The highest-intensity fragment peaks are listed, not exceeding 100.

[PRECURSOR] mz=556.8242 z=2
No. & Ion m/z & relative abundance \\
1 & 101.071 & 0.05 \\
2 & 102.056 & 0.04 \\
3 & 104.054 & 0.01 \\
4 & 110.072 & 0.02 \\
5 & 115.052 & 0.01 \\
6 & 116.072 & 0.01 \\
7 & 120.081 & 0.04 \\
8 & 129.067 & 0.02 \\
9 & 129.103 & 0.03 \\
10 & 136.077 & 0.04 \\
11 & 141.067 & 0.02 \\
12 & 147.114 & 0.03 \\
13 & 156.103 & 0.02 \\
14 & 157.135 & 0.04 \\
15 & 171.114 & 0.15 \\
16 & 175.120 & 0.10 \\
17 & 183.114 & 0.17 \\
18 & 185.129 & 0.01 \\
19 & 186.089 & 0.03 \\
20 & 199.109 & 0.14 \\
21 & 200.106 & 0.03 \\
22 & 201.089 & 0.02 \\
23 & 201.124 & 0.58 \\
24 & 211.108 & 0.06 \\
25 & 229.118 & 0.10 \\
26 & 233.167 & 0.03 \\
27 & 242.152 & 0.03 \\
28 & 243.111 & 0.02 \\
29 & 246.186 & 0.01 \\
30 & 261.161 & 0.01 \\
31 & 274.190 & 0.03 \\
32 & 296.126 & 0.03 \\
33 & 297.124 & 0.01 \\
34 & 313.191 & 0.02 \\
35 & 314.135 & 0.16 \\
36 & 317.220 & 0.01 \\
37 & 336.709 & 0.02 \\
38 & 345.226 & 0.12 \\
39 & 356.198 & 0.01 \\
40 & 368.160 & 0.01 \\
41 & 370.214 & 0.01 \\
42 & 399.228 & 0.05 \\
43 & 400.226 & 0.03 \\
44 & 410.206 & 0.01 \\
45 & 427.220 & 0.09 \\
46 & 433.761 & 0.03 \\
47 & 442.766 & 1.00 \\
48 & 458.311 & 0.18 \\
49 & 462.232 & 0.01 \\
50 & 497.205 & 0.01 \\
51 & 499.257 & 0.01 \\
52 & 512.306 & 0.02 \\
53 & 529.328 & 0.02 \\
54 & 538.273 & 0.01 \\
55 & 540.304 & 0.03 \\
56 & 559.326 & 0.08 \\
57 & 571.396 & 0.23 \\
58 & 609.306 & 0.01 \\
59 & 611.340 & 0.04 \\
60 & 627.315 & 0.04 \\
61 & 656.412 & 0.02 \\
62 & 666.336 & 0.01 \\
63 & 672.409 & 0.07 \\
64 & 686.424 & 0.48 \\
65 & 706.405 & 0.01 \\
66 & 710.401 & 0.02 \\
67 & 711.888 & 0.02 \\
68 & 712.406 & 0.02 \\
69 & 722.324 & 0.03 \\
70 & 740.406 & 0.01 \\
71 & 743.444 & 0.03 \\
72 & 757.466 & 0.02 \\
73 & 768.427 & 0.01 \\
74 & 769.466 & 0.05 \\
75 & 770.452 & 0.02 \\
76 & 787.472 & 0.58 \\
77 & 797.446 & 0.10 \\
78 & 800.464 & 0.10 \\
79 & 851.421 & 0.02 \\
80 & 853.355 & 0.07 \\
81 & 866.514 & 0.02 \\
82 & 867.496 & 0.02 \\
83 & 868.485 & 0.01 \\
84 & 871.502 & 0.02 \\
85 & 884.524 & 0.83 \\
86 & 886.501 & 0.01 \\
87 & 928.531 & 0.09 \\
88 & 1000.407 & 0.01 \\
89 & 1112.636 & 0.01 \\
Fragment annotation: [(175.120, "y1"), (274.190, "y2"), (345.226, "y3"), (458.311, "y4"), (571.396, "y5"), (686.424, "y6"), (787.472, "y7"), (884.524, "y8"), (442.766, "y8^2"), (229.118, "b2"), (427.220, "b4"), (769.466, "y7-H2O"), (770.452, "y7-NH3"), (866.514, "y8-H2O"), (867.496, "y8-NH3"), (433.761, "y8-H2O^2"), (211.108, "b2-H2O"), (102.056, "a1"), (201.124, "a2"), (399.228, "a4"), (1112.636, "p"), (157.135, "internal-LA-CO"), (171.114, "internal-AV"), (185.129, "internal-LA"), (199.109, "internal-PT"), (296.126, "internal-PTD-H2O"), (314.135, "internal-PTD"), (540.304, "internal-PTDLL"), (611.340, "internal-PTDLLA")]
Best match: EVPTDLLAVR
Reliability: 99%
Formula: C49H85N13O16; Species: Acididesulfobacillus acetoxydans; Observed mass: 1111.634 Da; Residues the ladder does not order: E1-V2

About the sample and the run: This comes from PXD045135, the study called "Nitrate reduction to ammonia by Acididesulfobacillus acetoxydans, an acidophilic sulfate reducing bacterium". Taxonomy: Acididesulfobacillus acetoxydans. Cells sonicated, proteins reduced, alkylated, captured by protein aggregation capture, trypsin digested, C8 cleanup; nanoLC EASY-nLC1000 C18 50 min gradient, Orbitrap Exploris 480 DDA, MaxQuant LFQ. Conditions of this sample: strain: DSM 29876; material: cells; medium: anoxic basal medium with glycerol and yeast extract; time: mid-exponential phase; treatment: nitrate as electron acceptor (20 mM nitrate). Protein digestion was performed with trypsin. Fragmentation by HCD; spectra measured on Orbitrap Exploris 480.